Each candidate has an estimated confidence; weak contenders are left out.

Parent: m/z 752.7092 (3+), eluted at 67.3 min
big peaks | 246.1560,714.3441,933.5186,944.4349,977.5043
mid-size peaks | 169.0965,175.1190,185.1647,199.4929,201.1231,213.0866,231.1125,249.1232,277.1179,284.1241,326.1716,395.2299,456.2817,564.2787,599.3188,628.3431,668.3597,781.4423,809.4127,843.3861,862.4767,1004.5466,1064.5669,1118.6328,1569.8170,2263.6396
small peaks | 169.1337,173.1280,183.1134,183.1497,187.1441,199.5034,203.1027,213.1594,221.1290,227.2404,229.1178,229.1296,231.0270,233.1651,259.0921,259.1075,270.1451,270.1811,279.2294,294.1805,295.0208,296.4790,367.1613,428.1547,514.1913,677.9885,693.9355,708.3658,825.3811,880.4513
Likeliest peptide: KVDLPDIPADTFTEN[Deamidated]GFTFK
How sure: 99%
Other possibilities: -
Molecular formula: C104H154N22O34; Calculated mass: 2255.0998 Da; Share of listed intensity explained: 27%; Bonds covered: 10 of 19; Observed mass: 2255.106 Da
Assigned peaks:
y_2 294.18
y_3 395.23
y_5 599.32
y_6 714.34
y_7 843.39
y_8 944.43
b_4 456.28
b_6 668.36
b_7 781.44
b_10 1064.57
y_7-H2O 825.38
b_3-NH3 326.17
internal PAD 284.12

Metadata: The sample analysed here came from Schistosoma mansoni. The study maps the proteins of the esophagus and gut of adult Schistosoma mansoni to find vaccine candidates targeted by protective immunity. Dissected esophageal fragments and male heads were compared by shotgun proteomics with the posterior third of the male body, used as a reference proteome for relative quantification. Enzymatic digestion was performed using trypsin.